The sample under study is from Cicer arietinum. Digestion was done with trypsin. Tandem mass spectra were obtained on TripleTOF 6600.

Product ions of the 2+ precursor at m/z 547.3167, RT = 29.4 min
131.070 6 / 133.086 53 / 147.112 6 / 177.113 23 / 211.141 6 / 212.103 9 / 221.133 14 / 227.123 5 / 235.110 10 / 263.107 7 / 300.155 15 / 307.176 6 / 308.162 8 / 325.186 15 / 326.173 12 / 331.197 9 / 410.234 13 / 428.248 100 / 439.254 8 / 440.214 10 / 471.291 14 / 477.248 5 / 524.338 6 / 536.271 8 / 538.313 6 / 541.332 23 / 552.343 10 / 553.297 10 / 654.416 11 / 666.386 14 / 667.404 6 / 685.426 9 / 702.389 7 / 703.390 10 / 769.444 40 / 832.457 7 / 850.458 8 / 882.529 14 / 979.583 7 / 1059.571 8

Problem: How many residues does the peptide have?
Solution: Peptide length = 10 residues.

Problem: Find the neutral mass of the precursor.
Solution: Subtract 1.00728 from the m/z and multiply the result by 2: 1092.619 Da.

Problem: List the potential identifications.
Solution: NPLDLLPPSK
Probability: 0.99

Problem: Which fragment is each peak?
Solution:
428.248: y4
769.444: y7
541.332: y5
325.186: b3
666.386: b6
882.529: y8
410.234: y4-H2O
326.173: int(PLD)
654.416: y6
440.214: b4
553.297: b5
552.343: int(PLDLL)
212.103: b2
331.197: y3
308.162: b3-NH3
439.254: int(PLDL)
536.271: b5-NH3
979.583: y9
147.112: y1
307.176: b3-H2O
538.313: precursor-H2O++

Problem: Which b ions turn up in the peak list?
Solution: b2, b3, b4, b5 and b6.

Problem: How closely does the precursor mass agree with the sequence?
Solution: Referenced to the computed m/z of 547.3162, the error is +0.9 ppm.

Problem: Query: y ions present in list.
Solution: y1, y3, y4, y5, y6, y7, y8 and y9.